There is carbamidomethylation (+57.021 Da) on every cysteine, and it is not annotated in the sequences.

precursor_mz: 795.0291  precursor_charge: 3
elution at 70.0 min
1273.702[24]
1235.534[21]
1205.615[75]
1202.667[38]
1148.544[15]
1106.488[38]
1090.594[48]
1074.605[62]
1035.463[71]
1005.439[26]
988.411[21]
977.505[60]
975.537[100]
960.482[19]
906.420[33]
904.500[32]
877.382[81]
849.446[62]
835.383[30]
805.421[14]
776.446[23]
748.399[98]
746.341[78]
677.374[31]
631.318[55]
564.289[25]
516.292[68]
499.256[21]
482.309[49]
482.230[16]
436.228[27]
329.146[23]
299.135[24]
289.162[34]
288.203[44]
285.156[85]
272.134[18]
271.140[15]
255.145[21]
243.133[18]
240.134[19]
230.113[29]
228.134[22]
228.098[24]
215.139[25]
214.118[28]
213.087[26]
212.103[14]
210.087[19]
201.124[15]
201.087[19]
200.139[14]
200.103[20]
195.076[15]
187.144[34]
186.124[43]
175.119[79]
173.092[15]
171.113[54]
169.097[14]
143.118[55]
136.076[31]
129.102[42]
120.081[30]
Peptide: KEFEETAAEIETQMDDNLNR, probability 99%
Calculated mass: 2382.0645 Da
Error: +0.4 ppm
Intensity explained: 31%
Protein: Uncharacterized protein (TDE_2293, Q73KC5)
Protein positions: 251-270
Organism: Treponema denticola
Order not shown by the fragments: K1-A7, N17-L18
Assigned peaks: 877.382 [y7]; 175.119 [y1]; 746.341 [y6]; 1035.463 [b9]; 516.292 [y4]; 631.318 [y5]; 1106.488 [y9]; 289.162 [y2]; 906.420 [b8]; 835.383 [b7]; 120.081 [imm F]; 1005.439 [y8]; 1235.534 [y10]; 988.411 [y8-NH3]; 240.134 [b2-H2O]; 272.134 [y2-NH3]; 1148.544 [b10]
Looks chimeric with: GSTAAQVAQVLQFNR (2+, m/z 795.42): 436.228 [y3]; 564.289 [y4]; 677.374 [y5]; 776.446 [y6]; 904.500 [y7]; 975.537 [y8]; 1074.605 [y9]; 1202.667 [y10]; 1273.702 [y11]

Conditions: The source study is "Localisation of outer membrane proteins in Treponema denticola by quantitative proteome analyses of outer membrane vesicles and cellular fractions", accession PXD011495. Sample source (organism): Treponema denticola ATCC 35405. Conditions of this sample: strain: ATCC 35405. Proteins were digested with trypsin. Acquired on Q Exactive.